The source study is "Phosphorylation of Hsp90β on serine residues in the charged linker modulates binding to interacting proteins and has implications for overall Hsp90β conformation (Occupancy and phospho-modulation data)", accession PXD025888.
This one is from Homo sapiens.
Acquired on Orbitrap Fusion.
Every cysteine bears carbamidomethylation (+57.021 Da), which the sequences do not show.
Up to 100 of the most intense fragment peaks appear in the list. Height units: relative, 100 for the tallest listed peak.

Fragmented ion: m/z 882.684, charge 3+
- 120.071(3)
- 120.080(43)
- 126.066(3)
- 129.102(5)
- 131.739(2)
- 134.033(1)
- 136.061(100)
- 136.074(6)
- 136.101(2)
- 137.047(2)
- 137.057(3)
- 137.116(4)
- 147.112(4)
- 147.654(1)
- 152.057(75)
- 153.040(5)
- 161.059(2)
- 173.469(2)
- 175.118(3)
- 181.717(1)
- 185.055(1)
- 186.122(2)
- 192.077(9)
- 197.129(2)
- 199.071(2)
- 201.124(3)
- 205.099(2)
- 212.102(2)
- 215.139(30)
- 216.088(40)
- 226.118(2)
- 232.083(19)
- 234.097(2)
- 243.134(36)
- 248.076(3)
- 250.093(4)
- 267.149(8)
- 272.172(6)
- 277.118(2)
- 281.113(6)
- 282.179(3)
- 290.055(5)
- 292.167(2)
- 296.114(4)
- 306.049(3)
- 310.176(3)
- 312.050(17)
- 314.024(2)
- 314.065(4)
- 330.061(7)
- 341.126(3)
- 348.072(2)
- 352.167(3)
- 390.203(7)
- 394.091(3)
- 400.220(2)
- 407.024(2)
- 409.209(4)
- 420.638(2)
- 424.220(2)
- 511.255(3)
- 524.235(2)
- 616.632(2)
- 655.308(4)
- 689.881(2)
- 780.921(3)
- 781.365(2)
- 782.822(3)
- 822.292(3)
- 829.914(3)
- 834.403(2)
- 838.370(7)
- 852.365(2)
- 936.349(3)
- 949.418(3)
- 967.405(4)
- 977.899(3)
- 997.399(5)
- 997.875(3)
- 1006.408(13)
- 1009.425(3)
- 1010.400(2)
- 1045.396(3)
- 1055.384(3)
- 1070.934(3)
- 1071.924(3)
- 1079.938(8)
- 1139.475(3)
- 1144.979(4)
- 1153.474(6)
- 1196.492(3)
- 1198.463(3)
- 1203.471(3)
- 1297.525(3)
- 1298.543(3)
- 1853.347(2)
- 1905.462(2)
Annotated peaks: y1 = 147.112, y2 = 310.176, y3 = 424.220, y4 = 511.255, y6 = 655.308, y7 = 822.292, y9 = 936.349, y20^2 = 1055.384, b2 = 243.134, b3 = 390.203, y1-H2O = 129.102, y2-H2O = 292.167, y9-H3PO4 = 838.370, y12-H3PO4 = 1139.475, y13-H3PO4 = 1196.492, y14-H3PO4 = 1297.525, y19-H3PO4^2 = 977.899, y20-H3PO4^2 = 1006.408, y21-H3PO4^2 = 1079.938, y22-H3PO4^2 = 1153.474, b8-H2O = 967.405, a2 = 215.139, internal FFG = 352.167, immonium F = 120.080, immonium Y = 136.074, y14-H3PO4+i = 1298.543
Best match: LEFFGFEDHETGGDEGGS(ph)GSSNYK
How sure: fairly high
Other contenders: LEFFGFEDHETGGDEGGSGS(ph)SNYK - very low
Modifications: phosphorylation on S18
Explained intensity: 32%
Protein match: Wings apart-like protein homolog (WAPL, Q7Z5K2)
Organism: Homo sapiens